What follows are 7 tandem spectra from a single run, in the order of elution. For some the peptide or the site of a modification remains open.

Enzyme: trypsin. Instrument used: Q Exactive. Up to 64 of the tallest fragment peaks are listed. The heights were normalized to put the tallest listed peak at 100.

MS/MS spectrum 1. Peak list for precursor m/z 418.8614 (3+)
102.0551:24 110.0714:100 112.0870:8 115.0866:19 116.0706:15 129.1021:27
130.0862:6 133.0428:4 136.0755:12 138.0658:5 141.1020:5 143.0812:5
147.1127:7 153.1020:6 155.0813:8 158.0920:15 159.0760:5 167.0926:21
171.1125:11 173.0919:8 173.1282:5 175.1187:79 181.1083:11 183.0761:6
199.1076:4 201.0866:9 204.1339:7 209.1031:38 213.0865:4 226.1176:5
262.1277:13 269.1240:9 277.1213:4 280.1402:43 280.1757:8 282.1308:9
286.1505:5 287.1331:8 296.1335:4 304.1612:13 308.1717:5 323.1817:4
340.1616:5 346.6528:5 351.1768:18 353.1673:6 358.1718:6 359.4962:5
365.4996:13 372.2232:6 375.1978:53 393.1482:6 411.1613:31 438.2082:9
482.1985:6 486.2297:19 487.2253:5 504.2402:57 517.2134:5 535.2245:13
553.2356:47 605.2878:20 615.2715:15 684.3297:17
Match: AAHASDPTEAER
How sure: confident, 99%
Error: -1.0 ppm
Bonds covered: 10 of 11
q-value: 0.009
Fragment ions:
175.1187	y1 +R
304.1612	y2 +E
375.1978	y3 +A
504.2402	y4 +E
605.2878	y5 +T
143.0812	b2 +AA
280.1402	b3 +H
351.1768	b4 +A
438.2082	b5 +S
553.2356	b6 +D
277.1213	b6^2+
158.0920	y1-NH3
286.1505	y2-H2O
287.1331	y2-NH3
358.1718	y3-NH3
486.2297	y4-H2O
684.3297	y6-H2O
262.1277	b3-H2O
535.2245	b6-H2O
115.0866	a2
323.1817	a4
159.0760	internal-AS
171.1125	internal-PT-CO
173.0919	internal-EA-CO
181.1083	internal-AH-CO
183.0761	internal-EA-H2O
199.1076	internal-PT
201.0866	internal-EA
209.1031	internal-AH
213.0865	internal-DP
296.1335	internal-HAS
411.1613	internal-HASD
102.0551	immonium E
110.0714	immonium H
112.0870	immonium R-NH3

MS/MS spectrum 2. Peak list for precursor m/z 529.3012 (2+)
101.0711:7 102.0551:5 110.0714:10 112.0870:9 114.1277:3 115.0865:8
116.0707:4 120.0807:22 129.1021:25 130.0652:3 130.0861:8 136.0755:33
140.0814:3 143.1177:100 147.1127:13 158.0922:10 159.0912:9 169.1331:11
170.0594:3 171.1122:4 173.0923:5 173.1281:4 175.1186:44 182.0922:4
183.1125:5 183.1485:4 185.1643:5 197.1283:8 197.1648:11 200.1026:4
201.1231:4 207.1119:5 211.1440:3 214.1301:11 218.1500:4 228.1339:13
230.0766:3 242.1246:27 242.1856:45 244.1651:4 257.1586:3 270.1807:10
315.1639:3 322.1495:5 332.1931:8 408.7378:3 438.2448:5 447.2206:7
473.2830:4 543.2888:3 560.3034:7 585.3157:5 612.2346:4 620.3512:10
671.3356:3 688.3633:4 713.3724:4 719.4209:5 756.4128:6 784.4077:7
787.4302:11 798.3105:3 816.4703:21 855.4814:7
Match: (+27.99)-GRPVFQAVR
How sure: likely, 75%
Also possible: another sequence or form, unlikely, 25%
Fragment ions:
175.1186	y1 +R
473.2830	y4 +QAV
620.3512	y5 +F
719.4209	y6 +V
816.4703	y7 +P
408.7378	y7^2+
242.1246	b2 +(+27.99)-GR
438.2448	b4 +PV
585.3157	b5 +F
713.3724	b6 +Q
784.4077	b7 +A
158.0922	y1-NH3
257.1586	y2-NH3
322.1495	b3-NH3
214.1301	a2
756.4128	a7
543.2888	internal-PVFQA
101.0711	immonium Q
112.0870	immonium R-NH3
120.0807	immonium F

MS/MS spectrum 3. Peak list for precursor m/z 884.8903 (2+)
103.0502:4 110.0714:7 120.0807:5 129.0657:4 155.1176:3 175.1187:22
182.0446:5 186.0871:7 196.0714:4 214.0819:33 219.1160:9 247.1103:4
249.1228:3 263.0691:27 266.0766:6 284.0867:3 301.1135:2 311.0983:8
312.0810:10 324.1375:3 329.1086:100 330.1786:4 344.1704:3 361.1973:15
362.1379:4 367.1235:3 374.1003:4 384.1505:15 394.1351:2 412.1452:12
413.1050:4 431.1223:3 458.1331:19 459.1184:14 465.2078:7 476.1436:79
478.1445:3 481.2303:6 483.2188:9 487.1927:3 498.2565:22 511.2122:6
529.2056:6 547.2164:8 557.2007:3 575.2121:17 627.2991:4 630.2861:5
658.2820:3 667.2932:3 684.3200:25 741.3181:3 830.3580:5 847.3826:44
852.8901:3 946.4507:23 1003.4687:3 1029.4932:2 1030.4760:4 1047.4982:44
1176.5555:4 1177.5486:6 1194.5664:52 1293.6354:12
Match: (+27.99)-GQDM(+15.99)VFTVYGEHWR
How sure: probable, 85%
Also possible: another sequence or form, unlikely, 15%
Error: -0.8 ppm
Bonds covered: 12 of 13
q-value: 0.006
Fragment ions:
175.1187	y1 +R
361.1973	y2 +W
498.2565	y3 +H
627.2991	y4 +E
684.3200	y5 +G
847.3826	y6 +Y
946.4507	y7 +V
1047.4982	y8 +T
1194.5664	y9 +F
1293.6354	y10 +V
214.0819	b2 +(+27.99)-GQ
329.1086	b3 +D
476.1436	b4 +M(+15.99)
575.2121	b5 +V
344.1704	y2-NH3
481.2303	y3-NH3
667.2932	y5-NH3
830.3580	y6-NH3
1029.4932	y8-H2O
1030.4760	y8-NH3
1176.5555	y9-H2O
1177.5486	y9-NH3
196.0714	b2-H2O
311.0983	b3-H2O
312.0810	b3-NH3
412.1452	b4-CH4SO
458.1331	b4-H2O
459.1184	b4-NH3
511.2122	b5-CH4SO
557.2007	b5-H2O
658.2820	b6-CH4SO
186.0871	a2
301.1135	a3
547.2164	a5
852.8901	precursor-CH4SO^2+
219.1160	internal-M(+15.99)V-CO
247.1103	internal-M(+15.99)V
249.1228	internal-FT
263.0691	internal-DM(+15.99)
362.1379	internal-DM(+15.99)V
487.1927	internal-YGEH
110.0714	immonium H
120.0807	immonium F

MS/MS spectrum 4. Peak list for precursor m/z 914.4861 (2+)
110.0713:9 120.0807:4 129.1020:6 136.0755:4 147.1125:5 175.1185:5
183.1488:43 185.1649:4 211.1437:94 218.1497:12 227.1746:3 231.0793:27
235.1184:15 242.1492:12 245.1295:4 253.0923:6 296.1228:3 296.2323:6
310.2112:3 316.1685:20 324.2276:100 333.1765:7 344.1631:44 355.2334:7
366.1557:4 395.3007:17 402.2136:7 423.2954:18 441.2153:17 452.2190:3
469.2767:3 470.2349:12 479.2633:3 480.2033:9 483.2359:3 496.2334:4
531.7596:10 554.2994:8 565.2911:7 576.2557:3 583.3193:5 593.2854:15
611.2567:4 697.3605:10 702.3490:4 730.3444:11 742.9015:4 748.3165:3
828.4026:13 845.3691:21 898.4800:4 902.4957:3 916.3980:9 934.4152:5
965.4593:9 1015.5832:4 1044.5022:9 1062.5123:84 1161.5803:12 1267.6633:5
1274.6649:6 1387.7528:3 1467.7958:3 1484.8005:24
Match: (+27.99)-MAIPLLVPHMNLHDAK
How sure: probable, 90%
Error: +2.3 ppm
Bonds covered: 14 of 15
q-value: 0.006
Fragment ions:
147.1125	y1 +K
218.1497	y2 +A
333.1765	y3 +D
470.2349	y4 +H
583.3193	y5 +L
697.3605	y6 +N
828.4026	y7 +M
965.4593	y8 +H
483.2359	y8^2+
1062.5123	y9 +P
531.7596	y9^2+
1161.5803	y10 +V
1274.6649	y11 +L
1387.7528	y12 +L
1484.8005	y13 +P
742.9015	y13^2+
231.0793	b2 +(+27.99)-MA
344.1631	b3 +I
441.2153	b4 +P
554.2994	b5 +L
129.1020	y1-H2O
1044.5022	y9-H2O
316.1685	a3
183.1488	internal-IP-CO
211.1437	internal-IP
227.1746	internal-LL
235.1184	internal-PH
253.0923	internal-HD
310.2112	internal-LVP
324.2276	internal-IPL
366.1557	internal-PHM
423.2954	internal-PLLV
480.2033	internal-PHMN
496.2334	internal-HMNL
593.2854	internal-PHMNL
730.3444	internal-PHMNLH
110.0713	immonium H

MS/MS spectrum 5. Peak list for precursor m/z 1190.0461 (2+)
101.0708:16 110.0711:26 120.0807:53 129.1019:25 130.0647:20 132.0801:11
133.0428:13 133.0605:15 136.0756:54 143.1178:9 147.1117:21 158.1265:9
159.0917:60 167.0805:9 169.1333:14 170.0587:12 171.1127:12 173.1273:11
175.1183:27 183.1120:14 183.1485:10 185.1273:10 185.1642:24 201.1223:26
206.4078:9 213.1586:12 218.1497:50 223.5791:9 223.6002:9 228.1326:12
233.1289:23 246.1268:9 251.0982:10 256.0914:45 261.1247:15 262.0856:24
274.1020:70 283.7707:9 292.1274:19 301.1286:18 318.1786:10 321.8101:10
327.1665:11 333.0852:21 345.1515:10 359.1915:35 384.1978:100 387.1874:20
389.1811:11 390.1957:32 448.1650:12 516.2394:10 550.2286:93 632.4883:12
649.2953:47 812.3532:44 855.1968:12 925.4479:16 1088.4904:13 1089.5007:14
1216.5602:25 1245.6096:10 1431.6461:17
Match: ASDIWNM(+15.99)ISQGAYLYVC(+57.02)GDAK selected as M+1
How sure: probable, 95%
Bonds covered: 12 of 20
Fragment ions:
147.1117	y1 +K
218.1497	y2 +A
390.1957	y4 +GD
550.2286	y5 +C(+57.02)
649.2953	y6 +V
812.3532	y7 +Y
925.4479	y8 +L
1088.4904	y9 +Y
1216.5602	y11 +GA
1431.6461	y13 +SQ
274.1020	b3 +ASD
387.1874	b4 +I
129.1019	y1-H2O
201.1223	y2-NH3
256.0914	b3-H2O
359.1915	a4
233.1289	internal-M(+15.99)I-CO
261.1247	internal-M(+15.99)I
262.0856	internal-NM(+15.99)
292.1274	internal-GAY
301.1286	internal-WN
333.0852	internal-C(+57.02)GD
448.1650	internal-WNM(+15.99)
101.0708	immonium Q
133.0428	immonium C(cam)
136.0756	immonium Y
159.0917	immonium W
1089.5007	y9 iso1

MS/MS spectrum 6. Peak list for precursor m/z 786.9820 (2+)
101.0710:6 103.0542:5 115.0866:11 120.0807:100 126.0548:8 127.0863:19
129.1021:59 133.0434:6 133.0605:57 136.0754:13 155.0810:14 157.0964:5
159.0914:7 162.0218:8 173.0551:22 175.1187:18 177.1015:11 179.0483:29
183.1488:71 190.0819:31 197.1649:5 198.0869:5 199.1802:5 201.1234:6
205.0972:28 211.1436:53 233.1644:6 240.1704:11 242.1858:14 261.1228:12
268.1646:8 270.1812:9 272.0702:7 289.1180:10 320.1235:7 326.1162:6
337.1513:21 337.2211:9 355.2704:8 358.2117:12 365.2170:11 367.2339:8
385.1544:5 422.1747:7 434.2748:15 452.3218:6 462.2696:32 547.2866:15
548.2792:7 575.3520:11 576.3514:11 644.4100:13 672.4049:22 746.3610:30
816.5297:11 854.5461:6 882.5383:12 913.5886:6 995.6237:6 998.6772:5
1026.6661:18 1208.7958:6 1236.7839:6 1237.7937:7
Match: LKLPPGPIPIPIFGN
How sure: confident, 99%
Error: +3.5 ppm
Bonds covered: 9 of 14
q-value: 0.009
Fragment ions:
133.0605	y1 +N
190.0819	y2 +G
337.1513	y3 +F
547.2866	y5 +PI
242.1858	b2 +LK
355.2704	b3 +L
452.3218	b4 +P
816.5297	b8
913.5886	b9 +P
1026.6661	b10 +I
173.0551	y2-NH3
320.1235	y3-NH3
998.6772	a10
268.1646	internal-GPI
358.2117	internal-PIF
365.2170	internal-LPPG
462.2696	internal-PPGPI
575.3520	internal-PGPIPI
120.0807	immonium F

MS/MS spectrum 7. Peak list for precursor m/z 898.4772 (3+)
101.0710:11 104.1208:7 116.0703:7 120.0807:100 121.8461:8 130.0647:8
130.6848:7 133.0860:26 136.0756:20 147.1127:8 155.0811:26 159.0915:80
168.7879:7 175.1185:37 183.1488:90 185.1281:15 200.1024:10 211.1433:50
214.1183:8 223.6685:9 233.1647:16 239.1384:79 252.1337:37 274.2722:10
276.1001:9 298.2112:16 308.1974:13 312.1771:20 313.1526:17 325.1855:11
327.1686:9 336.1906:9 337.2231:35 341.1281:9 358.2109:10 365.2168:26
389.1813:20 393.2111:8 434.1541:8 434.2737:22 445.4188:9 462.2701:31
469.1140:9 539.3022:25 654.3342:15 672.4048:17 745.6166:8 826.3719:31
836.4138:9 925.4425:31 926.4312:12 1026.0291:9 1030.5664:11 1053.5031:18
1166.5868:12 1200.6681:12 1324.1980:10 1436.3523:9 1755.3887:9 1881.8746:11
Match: no peptide assigned